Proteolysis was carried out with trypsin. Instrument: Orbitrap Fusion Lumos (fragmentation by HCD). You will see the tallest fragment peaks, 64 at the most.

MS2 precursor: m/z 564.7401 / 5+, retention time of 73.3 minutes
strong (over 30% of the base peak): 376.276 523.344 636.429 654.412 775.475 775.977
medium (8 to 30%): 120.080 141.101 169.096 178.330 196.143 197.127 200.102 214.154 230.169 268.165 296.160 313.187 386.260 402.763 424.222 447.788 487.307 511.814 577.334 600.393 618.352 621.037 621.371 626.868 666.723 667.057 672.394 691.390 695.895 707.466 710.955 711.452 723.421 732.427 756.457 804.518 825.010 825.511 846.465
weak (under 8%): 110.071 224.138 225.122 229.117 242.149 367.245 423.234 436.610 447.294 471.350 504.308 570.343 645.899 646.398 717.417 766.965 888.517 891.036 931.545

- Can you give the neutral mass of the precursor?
  With 1.00728 as the proton mass, (m/z − 1.00728) × 5 = 2818.664 Da.

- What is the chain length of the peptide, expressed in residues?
  Its length is 20 residues.

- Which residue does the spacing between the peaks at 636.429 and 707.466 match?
  The separation is 71.037, consistent with alanine (A) at residue mass 71.037.

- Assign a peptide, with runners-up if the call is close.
  QLAQIK(tmt)EMVELPLRHPALFK(tmt) (confidence 99%)

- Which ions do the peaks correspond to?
  654.412: y9++, 523.344: y2, 775.977: y11++ iso1, 636.429: y3, 376.276: y1, 775.475: y11++, 711.452: y10++ iso1, 230.169: cleaved tag, 825.511: y12++ iso1, 710.955: y10++, 214.154: a2, 511.814: b7-H2O++, 691.390: b10-H2O++, 200.102: int. AQ, 825.010: y12++, 487.307: int. K(tmt)E, 577.334: b8-H2O++, 313.187: b3, 618.352: int. K(tmt)EM, 707.466: y4, 804.518: y5, 600.393: int. IK(tmt)E, 120.080: imm F, 402.763: y5++, 424.222: b4-NH3, 169.096: int. PA, 626.868: b9-H2O++, 672.394: int. PLRHPA, 447.788: b6-NH3++, 296.160: b3-NH3, 141.101: int. PA-CO, 224.138: b2-H2O, 110.071: imm H, 423.234: b4-H2O, 436.610: y9+++, 447.294: b6-H2O++, 367.245: int. PLR, 471.350: int. IK(tmt), 766.965: y11-NH3++, 242.149: b2, 646.398: y9-NH3++ iso1, 229.117: int. VE, 931.545: b14-NH3++, 645.899: y9-NH3++, 225.122: b2-NH3, 717.417: int. K(tmt)EMV, 504.308: int. PLRH